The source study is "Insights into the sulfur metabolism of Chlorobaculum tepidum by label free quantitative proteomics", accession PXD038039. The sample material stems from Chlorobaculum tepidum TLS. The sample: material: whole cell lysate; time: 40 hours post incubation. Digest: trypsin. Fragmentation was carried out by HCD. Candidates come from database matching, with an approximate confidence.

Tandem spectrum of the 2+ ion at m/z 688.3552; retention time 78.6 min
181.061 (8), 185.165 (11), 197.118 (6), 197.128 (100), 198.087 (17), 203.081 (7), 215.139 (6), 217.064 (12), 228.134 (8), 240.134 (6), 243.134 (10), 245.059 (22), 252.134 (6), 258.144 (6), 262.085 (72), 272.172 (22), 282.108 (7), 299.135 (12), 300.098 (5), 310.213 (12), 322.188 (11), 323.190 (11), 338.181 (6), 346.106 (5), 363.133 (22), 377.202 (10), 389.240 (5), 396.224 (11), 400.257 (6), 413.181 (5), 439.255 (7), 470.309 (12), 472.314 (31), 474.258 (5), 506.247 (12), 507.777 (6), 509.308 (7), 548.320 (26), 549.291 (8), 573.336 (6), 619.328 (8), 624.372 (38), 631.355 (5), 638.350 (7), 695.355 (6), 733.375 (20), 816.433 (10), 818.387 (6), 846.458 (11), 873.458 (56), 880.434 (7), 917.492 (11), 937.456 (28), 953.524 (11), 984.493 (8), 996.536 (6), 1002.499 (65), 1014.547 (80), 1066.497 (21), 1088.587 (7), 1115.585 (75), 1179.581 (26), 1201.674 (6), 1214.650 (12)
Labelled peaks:
338.18 y2
548.32 y4
695.36 y5
880.43 y7
937.46 y8
1066.50 y9
1179.58 y10
197.13 b2
310.21 b3
439.26 b4
631.36 y5-CH4SO
816.43 y7-CH4SO
873.46 y8-CH4SO
1002.50 y9-CH4SO
1115.59 y10-CH4SO
1214.65 y11-CH4SO
What it could be:
* PVIEGGQM[+15.9949]PIYR - firm
Modified residues: oxidation on M8
Chemical formula: C61H98N16O18S
Precursor mass error: -0.5 ppm
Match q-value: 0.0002
Protein match: Large ribosomal subunit protein uL15 (rplO, Q8KAJ0)
Location: 47-58
Species: Chlorobaculum tepidum